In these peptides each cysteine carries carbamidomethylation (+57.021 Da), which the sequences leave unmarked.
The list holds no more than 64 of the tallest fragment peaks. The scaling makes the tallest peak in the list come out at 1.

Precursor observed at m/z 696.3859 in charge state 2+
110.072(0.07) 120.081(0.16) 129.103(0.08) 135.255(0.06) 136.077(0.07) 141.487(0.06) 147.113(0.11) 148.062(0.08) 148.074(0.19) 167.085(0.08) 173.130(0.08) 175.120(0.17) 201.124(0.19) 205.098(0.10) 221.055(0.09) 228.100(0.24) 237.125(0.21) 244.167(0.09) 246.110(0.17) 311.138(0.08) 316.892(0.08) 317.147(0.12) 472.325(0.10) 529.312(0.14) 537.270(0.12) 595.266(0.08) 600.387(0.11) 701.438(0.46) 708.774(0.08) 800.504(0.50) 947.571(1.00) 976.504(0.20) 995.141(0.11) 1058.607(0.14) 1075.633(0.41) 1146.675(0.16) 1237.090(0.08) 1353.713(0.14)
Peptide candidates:
1. SSAAQFVTQLALR (confidence 99%)
PTMs: none
Formula: C61H102N18O19
Mass error: +0.3 ppm
Bonds covered: 8 of 12
Source protein: Proteasome component Ecm29 N-terminal domain-containing protein (ecps-1, Q18983)
Position in protein: 1352-1364
Measured neutral mass: 1390.757 Da
Stretches of unproven order: S1-A3, L10-L12
Peak identities:
y_1 +R 175.12
y_4 +LAL 472.33
y_5 +Q 600.39
y_6 +T 701.44
y_7 +V 800.50
y_8 +F 947.57
y_9 +Q 1075.63
y_10 +A 1146.68
b_3 +SSA 246.11
b_4 +A 317.15
y_9-NH3 1058.61
y_9-H2O^2 529.31
b_3-H2O 228.10
internal-VT-CO 173.13
internal-VT 201.12
F immonium 120.08

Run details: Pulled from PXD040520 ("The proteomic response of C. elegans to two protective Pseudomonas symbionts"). Taxonomy: Caenorhabditis elegans. Experimental condition: material: whole body; genotype: wild type; treatment: Pseudomonas lurida MYb11; time: 12 h post L4 (young adult); medium: peptone-free medium plates. Peptides were produced with trypsin as the protease. Instrument: Orbitrap Fusion Lumos (fragmentation by HCD).